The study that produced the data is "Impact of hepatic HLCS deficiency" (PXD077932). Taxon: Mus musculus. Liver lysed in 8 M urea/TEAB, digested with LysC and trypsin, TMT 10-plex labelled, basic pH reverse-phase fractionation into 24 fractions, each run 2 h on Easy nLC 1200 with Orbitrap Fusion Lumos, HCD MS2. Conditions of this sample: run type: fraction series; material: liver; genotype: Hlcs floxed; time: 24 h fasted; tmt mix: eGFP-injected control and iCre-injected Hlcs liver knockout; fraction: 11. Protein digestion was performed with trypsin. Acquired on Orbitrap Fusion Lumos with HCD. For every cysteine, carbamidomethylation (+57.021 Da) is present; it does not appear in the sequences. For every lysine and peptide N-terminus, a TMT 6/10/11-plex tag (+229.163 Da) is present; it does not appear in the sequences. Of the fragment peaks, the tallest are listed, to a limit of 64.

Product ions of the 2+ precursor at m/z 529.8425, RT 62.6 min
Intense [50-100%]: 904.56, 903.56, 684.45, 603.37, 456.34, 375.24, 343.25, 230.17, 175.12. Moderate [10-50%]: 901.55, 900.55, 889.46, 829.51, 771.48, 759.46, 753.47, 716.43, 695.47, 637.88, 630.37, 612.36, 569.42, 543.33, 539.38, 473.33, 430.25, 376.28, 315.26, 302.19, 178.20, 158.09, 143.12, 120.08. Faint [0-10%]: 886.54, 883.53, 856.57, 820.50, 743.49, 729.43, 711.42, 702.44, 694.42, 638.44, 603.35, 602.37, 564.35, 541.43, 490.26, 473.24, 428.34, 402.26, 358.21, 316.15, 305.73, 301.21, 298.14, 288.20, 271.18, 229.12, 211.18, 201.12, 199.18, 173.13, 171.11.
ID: LLLDSIR
Match probability: 80%
Runners-up: LLIDSLR (10%); IILDSIR (10%)
Interpreted peaks for the first candidate: 158.09 = y1-NH3 | 173.13 = internal SI-CO | 175.12 = y1 | 201.12 = internal SI | 229.12 = internal LD | 230.17 = intact tag | 271.18 = y2-NH3 | 288.20 = y2 | 298.14 = internal LDS-H2O | 315.26 = a1 | 316.15 = internal LDS | 343.25 = b1 | 358.21 = y3-NH3 | 375.24 = y3 | 428.34 = a2 | 456.34 = b2 | 473.24 = y4-NH3 | 490.26 = y4 | 541.43 = a3 | 569.42 = b3 | 603.35 = y5 | 684.45 = b4 | 716.43 = y6 | 743.49 = a5 | 753.47 = b5-H2O | 771.48 = b5